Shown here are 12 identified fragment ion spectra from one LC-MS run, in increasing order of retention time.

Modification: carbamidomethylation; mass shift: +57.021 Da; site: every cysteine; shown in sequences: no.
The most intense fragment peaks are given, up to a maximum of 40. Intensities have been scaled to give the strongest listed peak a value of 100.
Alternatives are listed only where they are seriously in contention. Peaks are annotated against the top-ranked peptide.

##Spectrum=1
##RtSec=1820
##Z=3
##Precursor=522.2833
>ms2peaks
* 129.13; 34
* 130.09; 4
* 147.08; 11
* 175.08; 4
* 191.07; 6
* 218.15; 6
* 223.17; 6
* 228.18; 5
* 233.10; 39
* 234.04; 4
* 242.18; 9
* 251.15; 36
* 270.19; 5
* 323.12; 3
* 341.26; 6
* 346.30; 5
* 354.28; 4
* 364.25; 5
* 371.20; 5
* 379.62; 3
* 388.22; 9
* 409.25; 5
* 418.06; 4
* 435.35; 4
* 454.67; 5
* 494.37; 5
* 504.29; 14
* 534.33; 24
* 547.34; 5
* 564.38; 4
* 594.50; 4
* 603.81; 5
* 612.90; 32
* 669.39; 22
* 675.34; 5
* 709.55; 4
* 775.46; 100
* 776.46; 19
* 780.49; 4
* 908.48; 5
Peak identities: y1 +K = 147.08 | y2 +A = 218.15 | y6 = 675.34 | y10^2 = 564.38 | y11^2 +P = 612.90 | y12^2 +L = 669.39 | b2 +VK = 228.18 | b3 +L = 341.26 | y1-H2O = 129.13 | y8-NH3 = 908.48 | y11-H2O^2 = 603.81
Peptide: VKLPSDHIEQAEAK, 99%

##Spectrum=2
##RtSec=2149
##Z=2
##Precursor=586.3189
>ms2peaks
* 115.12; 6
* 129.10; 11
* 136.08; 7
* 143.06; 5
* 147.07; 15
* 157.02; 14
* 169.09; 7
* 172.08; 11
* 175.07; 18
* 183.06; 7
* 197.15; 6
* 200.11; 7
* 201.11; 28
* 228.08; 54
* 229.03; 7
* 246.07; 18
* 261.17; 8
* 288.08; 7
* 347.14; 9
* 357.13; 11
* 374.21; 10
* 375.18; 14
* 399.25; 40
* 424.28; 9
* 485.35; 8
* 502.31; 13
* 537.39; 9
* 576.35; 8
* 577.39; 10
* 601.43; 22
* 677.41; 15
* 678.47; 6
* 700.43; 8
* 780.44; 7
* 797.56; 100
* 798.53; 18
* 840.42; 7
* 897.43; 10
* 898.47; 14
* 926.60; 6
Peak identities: y2 +NK = 261.17 | y3 +L = 374.21 | y4 +Q = 502.31 | y5 +V = 601.43 | y6 +V = 700.43 | y7 +P = 797.56 | y7^2 = 399.25 | y8 +E = 926.60 | b2 +SS = 175.07 | b3 +A = 246.07 | b4 +E = 375.18 | y1-H2O = 129.10 | y4-NH3 = 485.35 | b2-H2O = 157.02 | b3-H2O = 228.08 | b4-H2O = 357.13 | a4 = 347.14 | a2 or y1 = 147.07 | prec-H2O^2 = 577.39 | y7 13C = 798.53
Peptide: SSAEPVVQLNK, 99%

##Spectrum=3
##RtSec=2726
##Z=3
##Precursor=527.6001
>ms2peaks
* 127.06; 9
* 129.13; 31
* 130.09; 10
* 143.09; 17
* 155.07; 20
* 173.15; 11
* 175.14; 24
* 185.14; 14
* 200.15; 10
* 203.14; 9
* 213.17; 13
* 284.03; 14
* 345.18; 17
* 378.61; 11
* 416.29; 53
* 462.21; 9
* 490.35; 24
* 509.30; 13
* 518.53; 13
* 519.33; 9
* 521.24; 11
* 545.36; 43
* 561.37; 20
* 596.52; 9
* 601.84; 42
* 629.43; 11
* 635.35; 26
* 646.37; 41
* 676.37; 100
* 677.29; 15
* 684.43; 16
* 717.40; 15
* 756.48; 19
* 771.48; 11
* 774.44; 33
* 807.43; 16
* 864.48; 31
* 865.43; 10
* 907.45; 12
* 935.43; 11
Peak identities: y1 +R = 175.14 | y3 +AV = 345.18 | y3^2 = 173.15 | y4 +A = 416.29 | y5 +E = 545.36 | y6 +T = 646.37 | y7 +A = 717.40 | y8 +G = 774.44 | y13^2 = 684.43 | b4 = 490.35 | b5 +A = 561.37 | b6 +D = 676.37 | b7 +M = 807.43 | b8 +G = 864.48 | b9 +A = 935.43 | y8-H2O = 756.48 | a1 = 129.13 | b6 13C = 677.29 | b8 13C = 865.43
Peptide: RGYIADMGATEAAVR, 99%

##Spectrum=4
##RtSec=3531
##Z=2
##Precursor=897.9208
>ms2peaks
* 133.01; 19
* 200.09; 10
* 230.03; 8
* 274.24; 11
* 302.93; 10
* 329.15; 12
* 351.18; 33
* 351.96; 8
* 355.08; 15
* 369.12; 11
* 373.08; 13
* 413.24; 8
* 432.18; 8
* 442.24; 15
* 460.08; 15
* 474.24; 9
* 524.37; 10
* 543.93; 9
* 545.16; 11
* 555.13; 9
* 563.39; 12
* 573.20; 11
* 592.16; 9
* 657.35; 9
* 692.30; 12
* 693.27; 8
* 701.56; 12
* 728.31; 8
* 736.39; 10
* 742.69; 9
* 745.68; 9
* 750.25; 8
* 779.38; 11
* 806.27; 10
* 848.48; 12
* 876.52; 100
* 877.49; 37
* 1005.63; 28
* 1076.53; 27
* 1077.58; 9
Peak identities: y2 +VR = 274.24 | y4 +AE = 474.24 | y7 +FSA = 779.38 | y8 +P = 876.52 | y9 +E = 1005.63 | y10 +A = 1076.53 | b3-H2O = 373.08 | b4-H2O = 460.08 | b5-H2O = 573.20 | y8 13C = 877.49 | y10 13C = 1077.58
Peptide: ETCSIQAEPFSAAEVR, 90%

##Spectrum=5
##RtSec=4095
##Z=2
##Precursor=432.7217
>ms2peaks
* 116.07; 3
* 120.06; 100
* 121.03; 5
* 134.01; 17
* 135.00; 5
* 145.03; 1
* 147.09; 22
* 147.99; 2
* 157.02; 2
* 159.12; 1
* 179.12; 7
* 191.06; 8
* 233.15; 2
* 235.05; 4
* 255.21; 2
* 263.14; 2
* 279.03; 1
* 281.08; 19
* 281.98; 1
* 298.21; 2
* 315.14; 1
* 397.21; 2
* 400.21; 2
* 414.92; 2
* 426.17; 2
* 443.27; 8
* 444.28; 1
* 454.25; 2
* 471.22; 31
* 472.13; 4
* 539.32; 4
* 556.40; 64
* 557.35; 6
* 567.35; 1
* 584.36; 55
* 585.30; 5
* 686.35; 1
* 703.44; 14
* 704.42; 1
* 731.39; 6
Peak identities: y1 +D = 134.01 | y2 +F = 281.08 | b3 +RWG = 400.21 | b4 +A = 471.22 | b5 +I = 584.36 | b6 +F = 731.39 | y1-H2O = 116.07 | b4-NH3 = 454.25 | a4 = 443.27 | a6 = 703.44 | imm F = 120.06 | imm W = 159.12 | b4 13C = 472.13 | b5 13C = 585.30
Peptide: RWGAIFD, 98%

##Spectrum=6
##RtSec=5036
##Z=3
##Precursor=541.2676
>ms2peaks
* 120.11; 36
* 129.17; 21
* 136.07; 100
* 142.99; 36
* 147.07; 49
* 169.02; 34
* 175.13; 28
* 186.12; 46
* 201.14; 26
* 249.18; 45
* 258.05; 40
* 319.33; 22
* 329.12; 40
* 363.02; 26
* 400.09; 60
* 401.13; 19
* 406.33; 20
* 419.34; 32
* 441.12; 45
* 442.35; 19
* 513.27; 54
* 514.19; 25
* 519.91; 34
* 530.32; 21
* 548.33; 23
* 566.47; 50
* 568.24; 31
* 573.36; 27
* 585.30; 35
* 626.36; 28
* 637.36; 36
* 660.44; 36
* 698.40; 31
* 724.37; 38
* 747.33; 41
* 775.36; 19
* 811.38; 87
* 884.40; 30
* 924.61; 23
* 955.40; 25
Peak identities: y1 +R = 175.13 | y3 +ML = 419.34 | y4 +M(ox) = 566.47 | y5 +A = 637.36 | y5^2 = 319.33 | y6 +S = 724.37 | y6^2 = 363.02 | y7 +S = 811.38 | y8 +L = 924.61 | b2 +AN = 186.12 | b6 = 585.30 | b7 +I = 698.40 | y4-H2O = 548.33 | b6-NH3 = 568.24 | y7^2 or b8^2 = 406.33
Peptide: ANPCAAILSSAM(ox)MLR, 85% / ANPCAAILSSAMM(ox)LR, 10%

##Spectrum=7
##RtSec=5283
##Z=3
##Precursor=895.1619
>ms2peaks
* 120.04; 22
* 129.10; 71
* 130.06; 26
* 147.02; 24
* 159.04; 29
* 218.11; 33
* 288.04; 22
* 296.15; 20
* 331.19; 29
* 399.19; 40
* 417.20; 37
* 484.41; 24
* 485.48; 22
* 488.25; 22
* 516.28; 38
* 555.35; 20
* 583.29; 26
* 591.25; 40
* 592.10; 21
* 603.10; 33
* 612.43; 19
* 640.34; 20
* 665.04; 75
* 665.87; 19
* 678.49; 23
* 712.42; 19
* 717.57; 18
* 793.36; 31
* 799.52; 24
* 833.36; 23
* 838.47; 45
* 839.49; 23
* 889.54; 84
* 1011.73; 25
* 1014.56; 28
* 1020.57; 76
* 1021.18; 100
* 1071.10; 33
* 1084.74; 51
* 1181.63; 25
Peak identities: y1 +K = 147.02 | y2 +A = 218.11 | y3 +L = 331.19 | y11 = 1181.63 | y12^2 +F = 665.04 | y19^2 = 1020.57 | y22^3 +EVK = 799.52 | y23^3 +T = 833.36 | b2 +WT = 288.04 | b3 +E = 417.20 | b4 +V = 516.28 | b12^2 = 678.49 | b19^2 = 1071.10 | y1-H2O = 129.10 | y19-H2O^2 = 1011.73 | b3-H2O = 399.19 | a4 = 488.25 | b9 or b18^2 = 1014.56 | y10 or y20^2 = 1084.74 | prec-H2O^3 = 889.54 | imm F = 120.04 | imm W = 159.04
Peptide: WTEVKPGTDLVEFPDGKQIIVLAK, 99%

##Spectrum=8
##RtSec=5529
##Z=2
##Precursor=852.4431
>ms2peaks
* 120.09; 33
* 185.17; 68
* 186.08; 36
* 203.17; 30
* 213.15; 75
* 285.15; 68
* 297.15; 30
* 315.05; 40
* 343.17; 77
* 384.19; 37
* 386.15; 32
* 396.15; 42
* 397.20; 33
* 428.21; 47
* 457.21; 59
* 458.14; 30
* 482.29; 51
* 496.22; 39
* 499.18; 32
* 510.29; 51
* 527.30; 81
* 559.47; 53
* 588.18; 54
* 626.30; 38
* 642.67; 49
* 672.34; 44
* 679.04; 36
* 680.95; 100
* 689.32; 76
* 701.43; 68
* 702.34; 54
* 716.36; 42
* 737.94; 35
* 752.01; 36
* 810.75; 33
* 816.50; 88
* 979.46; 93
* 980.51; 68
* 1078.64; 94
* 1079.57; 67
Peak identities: y3 +PAR = 343.17 | y4 +N = 457.21 | y5 +M = 588.18 | y6 +L = 701.43 | y7 +D = 816.50 | y8 +Y = 979.46 | y9 +V = 1078.64 | b2 +VL = 213.15 | b5 +ENA = 527.30 | b6 +V = 626.30 | b5-NH3 = 510.29 | a2 = 185.17 | y8 13C = 980.51 | y9 13C = 1079.57
Peptide: VLENAVVYDLMNPAR, 99%

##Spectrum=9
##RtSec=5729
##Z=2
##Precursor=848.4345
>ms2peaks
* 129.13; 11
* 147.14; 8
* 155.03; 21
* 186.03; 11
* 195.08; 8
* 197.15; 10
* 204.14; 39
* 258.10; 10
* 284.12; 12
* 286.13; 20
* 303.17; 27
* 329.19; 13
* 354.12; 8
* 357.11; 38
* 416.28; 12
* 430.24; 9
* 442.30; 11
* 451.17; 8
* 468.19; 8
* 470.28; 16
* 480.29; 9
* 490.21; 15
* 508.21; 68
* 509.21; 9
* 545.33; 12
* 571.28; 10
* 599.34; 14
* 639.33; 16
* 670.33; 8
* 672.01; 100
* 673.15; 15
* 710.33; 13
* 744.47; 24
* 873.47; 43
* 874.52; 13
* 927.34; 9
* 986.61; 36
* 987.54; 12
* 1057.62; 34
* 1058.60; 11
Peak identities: y1 +K = 147.14 | y2 +G = 204.14 | y3 +V = 303.17 | y4 +I = 416.28 | y5 +E = 545.33 | y7 +AQ = 744.47 | y8 +E = 873.47 | y9 +I = 986.61 | y10 +A = 1057.62 | y13^2 +PGM = 672.01 | b3 +(pyro)-QLE = 354.12 | b4 +P = 451.17 | b5 +G = 508.21 | b6 +M = 639.33 | b7 +A = 710.33 | y1-H2O = 129.13 | y2-H2O = 186.03 | y3-NH3 = 286.13 | b5-H2O = 490.21 | a2 = 197.15 | a5 = 480.29 | b5 13C = 509.21 | y8 13C = 874.52 | y9 13C = 987.54 | y10 13C = 1058.60
Peptide: (pyro)-QLEPGMAIEAQEIVGK, 99%

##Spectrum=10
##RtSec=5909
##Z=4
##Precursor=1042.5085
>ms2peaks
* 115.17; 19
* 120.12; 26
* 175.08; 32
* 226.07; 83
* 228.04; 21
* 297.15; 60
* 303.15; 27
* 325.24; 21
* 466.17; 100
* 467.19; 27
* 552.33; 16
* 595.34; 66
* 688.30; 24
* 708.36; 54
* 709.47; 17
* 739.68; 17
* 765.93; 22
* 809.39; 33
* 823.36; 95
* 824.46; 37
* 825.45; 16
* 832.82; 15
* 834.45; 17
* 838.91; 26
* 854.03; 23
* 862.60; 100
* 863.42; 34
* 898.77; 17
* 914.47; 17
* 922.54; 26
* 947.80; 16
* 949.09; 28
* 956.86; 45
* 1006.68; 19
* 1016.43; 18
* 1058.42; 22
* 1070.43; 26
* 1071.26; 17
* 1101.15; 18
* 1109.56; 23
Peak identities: y1 +R = 175.08 | y2 +Q = 303.15 | y3 +Y = 466.17 | y4 +E = 595.34 | y5 +L = 708.36 | y6 +D = 823.36 | y7 +V = 922.54 | y14^2 = 862.60 | b2 +IN = 228.04 | b3 +P = 325.24 | b5 +QV = 552.33 | b16^2 = 898.77 | b25^3 = 914.47 | a3 = 297.15 | y18-H2O^2 or b19^2 = 1070.43 | imm F = 120.12 | y3 13C = 467.19 | y5 13C = 709.47 | y6 13C = 824.46
Peptide: INPQVPVHLVIDHSVM(ox)VDEFGTPQAFEDNVDLEYQR, 90%

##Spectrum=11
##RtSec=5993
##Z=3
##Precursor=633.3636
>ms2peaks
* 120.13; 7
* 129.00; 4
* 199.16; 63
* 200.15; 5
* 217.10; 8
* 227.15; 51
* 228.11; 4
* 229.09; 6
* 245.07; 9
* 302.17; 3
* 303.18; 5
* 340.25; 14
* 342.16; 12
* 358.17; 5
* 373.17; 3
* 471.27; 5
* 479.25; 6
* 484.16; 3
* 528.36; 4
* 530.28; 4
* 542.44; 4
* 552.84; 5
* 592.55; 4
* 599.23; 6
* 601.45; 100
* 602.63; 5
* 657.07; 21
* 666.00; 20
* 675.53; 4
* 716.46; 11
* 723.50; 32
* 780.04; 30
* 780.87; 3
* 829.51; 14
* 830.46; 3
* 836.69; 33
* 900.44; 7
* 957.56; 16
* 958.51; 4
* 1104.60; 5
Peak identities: y2 +RK = 303.18 | y4 +QV = 530.28 | y6 +DA = 716.46 | y7 +L = 829.51 | y8 +A = 900.44 | y9 +G = 957.56 | y9^2 = 479.25 | y10 +F = 1104.60 | y10^2 = 552.84 | y12^2 +EP = 666.00 | y13^2 +D = 723.50 | y14^2 +L = 780.04 | y15^2 +L = 836.69 | b2 +LL = 227.15 | b3 +L = 340.25 | b8^2 = 471.27 | y1-H2O = 129.00 | y12-H2O^2 = 657.07 | a2 = 199.16 | y5 or y11^2 = 601.45 | imm F = 120.13 | y7 13C = 830.46 | y9 13C = 958.51
Peptide: LLLLDEPFGALDAQVRK, 99%

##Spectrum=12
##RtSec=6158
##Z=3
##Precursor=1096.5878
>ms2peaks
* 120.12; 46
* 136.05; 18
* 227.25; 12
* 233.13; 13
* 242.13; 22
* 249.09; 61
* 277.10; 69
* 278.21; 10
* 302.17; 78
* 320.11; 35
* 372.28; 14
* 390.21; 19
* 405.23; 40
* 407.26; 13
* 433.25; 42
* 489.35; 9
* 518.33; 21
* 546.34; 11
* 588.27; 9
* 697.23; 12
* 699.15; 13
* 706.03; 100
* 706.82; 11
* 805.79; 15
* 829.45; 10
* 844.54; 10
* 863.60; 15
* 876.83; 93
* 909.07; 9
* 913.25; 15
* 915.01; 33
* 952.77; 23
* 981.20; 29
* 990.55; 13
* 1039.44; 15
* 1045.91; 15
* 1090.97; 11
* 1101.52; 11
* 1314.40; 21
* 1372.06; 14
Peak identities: y4 = 518.33 | y13^2 = 699.15 | y18^2 = 981.20 | y19^3 +Q = 697.23 | y20^2 +I = 1101.52 | y22^3 +NV = 805.79 | y23^3 +D = 844.54 | y24^2 +P = 1314.40 | y24^3 = 876.83 | y25^2 +D = 1372.06 | y25^3 = 915.01 | y26^3 +I = 952.77 | y27^3 +I = 990.55 | y28^3 +F = 1039.44 | b3 +ATF = 320.11 | b4 +I = 433.25 | b5 +I = 546.34 | y3-NH3 = 372.28 | b3-H2O = 302.17 | a4 = 405.23 | prec-H2O^3 = 1090.97 | imm F = 120.12
Peptide: ATFIIDPDNVIQHVTINGLNVGRNPAETLR, 90%

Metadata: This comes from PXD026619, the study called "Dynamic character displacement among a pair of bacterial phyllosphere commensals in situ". Species in the dataset: Rhizobium sp. Leaf68 and Sphingomonas sp. Leaf257. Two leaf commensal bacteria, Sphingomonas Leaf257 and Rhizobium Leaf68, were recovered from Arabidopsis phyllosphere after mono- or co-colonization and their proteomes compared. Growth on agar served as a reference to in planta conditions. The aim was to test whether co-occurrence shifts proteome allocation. Cleaved with trypsin. For these measurements the instrument was Orbitrap Fusion and fragmentation was done by HCD. Fragment m/z values are accurate only to about 0.5.